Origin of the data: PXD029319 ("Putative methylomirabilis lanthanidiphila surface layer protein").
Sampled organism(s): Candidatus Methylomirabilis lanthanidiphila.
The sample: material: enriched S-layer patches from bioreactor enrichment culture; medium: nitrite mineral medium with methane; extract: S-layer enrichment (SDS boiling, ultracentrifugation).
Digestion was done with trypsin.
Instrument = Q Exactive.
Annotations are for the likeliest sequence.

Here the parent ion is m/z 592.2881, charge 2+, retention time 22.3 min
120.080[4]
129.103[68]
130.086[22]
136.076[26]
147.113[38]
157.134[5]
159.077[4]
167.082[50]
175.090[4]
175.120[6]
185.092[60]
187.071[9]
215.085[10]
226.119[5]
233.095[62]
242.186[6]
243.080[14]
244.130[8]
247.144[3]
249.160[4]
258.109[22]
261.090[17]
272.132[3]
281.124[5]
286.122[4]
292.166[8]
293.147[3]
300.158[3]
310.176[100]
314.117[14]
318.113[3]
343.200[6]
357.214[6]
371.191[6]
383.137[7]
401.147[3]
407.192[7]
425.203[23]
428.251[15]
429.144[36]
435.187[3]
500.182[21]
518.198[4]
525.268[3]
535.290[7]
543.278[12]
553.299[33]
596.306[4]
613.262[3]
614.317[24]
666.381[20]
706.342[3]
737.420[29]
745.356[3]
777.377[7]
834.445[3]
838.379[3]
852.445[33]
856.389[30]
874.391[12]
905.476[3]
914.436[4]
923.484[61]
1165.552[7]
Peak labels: 147.113 [y1 +K], 310.176 [y2 +Y], 425.203 [y3 +D], 553.299 [y4 +K], 666.381 [y5 +I], 737.420 [y6 +A], 852.445 [y7 +D], 923.484 [y8 +A], 261.090 [b2 +EM], 874.391 [b8], 129.103 [y1-H2O], 130.086 [y1-NH3], 292.166 [y2-H2O], 293.147 [y2-NH3], 407.192 [y3-H2O], 535.290 [y4-H2O], 905.476 [y8-H2O], 243.080 [b2-H2O], 314.117 [b3-H2O], 429.144 [b4-H2O], 500.182 [b5-H2O], 613.262 [b6-H2O], 856.389 [b8-H2O], 233.095 [a2], 159.077 [int. AD-CO], 187.071 [int. AD], 242.186 [int. IK], 244.130 [int. KD], 258.109 [int. ADA], 300.158 [int. DAI], 318.113 [int. MAD], 357.214 [int. IKD], 371.191 [int. ADAI], 428.251 [int. DAIK], 136.076 [immonium Y]
Best candidate: EMADAIKDYK
Certainty: almost certain
Formula: C51H82N12O18S
Theoretical neutral mass: 1182.5591 Da
Share of listed intensity explained: 75%
Bond coverage: 8 of 9
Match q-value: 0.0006
Protein's organism: Candidatus Methylomirabilis
Observed mass: 1182.562 Da
Stretches of unproven order: E1-M2